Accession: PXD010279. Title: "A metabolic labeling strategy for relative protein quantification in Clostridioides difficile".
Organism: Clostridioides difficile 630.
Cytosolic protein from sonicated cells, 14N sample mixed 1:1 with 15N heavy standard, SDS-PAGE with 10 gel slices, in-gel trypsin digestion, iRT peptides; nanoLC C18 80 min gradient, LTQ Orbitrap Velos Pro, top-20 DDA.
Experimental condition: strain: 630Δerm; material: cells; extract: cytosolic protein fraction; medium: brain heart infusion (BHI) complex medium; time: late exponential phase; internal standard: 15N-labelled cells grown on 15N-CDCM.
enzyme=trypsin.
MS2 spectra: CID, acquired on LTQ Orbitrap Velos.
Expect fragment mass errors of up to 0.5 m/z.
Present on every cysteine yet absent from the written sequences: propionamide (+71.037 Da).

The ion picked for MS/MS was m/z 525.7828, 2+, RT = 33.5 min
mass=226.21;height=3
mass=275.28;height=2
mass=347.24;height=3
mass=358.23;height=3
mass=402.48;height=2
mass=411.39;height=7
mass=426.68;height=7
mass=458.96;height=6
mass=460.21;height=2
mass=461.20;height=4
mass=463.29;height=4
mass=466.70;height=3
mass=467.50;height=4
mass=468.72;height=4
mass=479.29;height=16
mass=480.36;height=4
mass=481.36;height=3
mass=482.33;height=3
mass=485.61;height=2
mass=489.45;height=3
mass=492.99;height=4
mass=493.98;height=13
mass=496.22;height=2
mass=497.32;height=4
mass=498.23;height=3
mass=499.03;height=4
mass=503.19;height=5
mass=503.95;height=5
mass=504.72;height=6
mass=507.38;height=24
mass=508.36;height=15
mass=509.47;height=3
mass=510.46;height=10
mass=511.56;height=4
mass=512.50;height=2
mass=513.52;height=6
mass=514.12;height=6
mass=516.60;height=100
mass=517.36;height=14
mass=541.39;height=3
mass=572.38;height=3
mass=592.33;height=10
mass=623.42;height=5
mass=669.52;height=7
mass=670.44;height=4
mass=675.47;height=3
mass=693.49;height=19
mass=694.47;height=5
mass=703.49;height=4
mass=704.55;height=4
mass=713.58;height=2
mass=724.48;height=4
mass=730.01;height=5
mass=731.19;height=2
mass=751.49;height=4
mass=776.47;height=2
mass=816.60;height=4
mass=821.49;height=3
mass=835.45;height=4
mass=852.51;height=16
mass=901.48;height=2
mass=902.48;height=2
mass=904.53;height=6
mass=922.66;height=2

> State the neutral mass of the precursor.
Result 1049.551 Da; calc: (m/z − 1.00728) × 2.

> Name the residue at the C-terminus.
K, lysine.

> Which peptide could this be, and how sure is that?
GGDKTLGFGAK
Certainty: 0.99

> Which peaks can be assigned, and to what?
y3 275.28 | b4 358.23 | y5 479.29 | y5 13C 480.36 | p-H2O++ 516.60 | b6 572.38 | y6 592.33 | y7-H2O 675.47 | y7 693.49 | y7 13C 694.47 | b8 776.47 | y8 821.49 | b10 904.53

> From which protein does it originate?
ATP-dependent Clp protease ATP-binding subunit ClpX (clpX, Q180E8), residues 259 to 269.

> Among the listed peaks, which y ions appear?
y3, y5, y6, y7 and y8.